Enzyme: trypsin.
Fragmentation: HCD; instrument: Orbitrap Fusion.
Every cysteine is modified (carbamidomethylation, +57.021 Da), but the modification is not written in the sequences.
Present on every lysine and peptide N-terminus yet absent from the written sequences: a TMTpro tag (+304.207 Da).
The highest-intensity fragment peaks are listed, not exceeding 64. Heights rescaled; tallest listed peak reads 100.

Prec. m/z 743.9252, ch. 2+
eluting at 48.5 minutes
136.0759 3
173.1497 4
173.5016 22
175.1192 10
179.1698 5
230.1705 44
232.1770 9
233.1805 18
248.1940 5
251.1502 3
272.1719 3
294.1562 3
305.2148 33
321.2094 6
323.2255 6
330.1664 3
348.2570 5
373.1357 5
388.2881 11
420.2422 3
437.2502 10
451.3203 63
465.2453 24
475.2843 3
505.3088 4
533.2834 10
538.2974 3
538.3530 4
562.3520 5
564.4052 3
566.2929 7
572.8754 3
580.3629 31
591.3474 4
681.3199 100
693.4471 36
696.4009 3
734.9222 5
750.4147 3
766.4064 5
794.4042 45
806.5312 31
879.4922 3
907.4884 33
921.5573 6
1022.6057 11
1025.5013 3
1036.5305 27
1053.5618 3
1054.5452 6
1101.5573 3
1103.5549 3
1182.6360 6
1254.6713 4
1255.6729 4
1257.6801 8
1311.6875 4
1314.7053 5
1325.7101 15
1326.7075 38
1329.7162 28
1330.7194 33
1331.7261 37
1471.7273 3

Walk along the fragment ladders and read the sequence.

Precursor neutral mass is 1485.836 Da (m/z 743.9252, charge state 2+).

The y series is read from the C-terminus and starts from water plus a proton (19.018):
y1 451.3203: +432.3025 = K(+304.21)
y2 580.3629: +129.0426 = E
y3 693.4471: +113.0842 = L/I
y4 806.5312: +113.0841 = L/I
y5 921.5573: +115.0261 = D
y6 1022.6057: +101.0484 = T
The gap from the last y ion to the whole peptide (MH+) is 464.24, which corresponds to C(+57.02) with the terminal +304.21

Take a proton (1.007) as the start and read the b series from the N-terminus:
b1 465.2453: +464.2380 = C(+57.02) with the terminal +304.21
b2 566.2929: +101.0476 = T
b3 681.3199: +115.0270 = D
b4 794.4042: +113.0843 = L/I
b5 907.4884: +113.0842 = L/I
b6 1036.5305: +129.0421 = E
From the final b ion to the whole peptide (MH+ minus water): 432.30 = K(+304.21)

The matching peptide is CTDILEK; 1485.836 Da is its calculated mass. Note that the steps do not separate L from I.

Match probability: 99%
Peak assignments:
305.2148 → tag ion
330.1664 → internal TDI
437.2502 → a1
451.3203 → y1
465.2453 → b1
538.2974 → a2
562.3520 → y2-H2O
566.2929 → b2
580.3629 → y2
681.3199 → b3
693.4471 → y3
734.9222 → p-H2O²⁺
766.4064 → a4
794.4042 → b4
806.5312 → y4
879.4922 → a5
907.4884 → b5
921.5573 → y5
1022.6057 → y6
1036.5305 → b6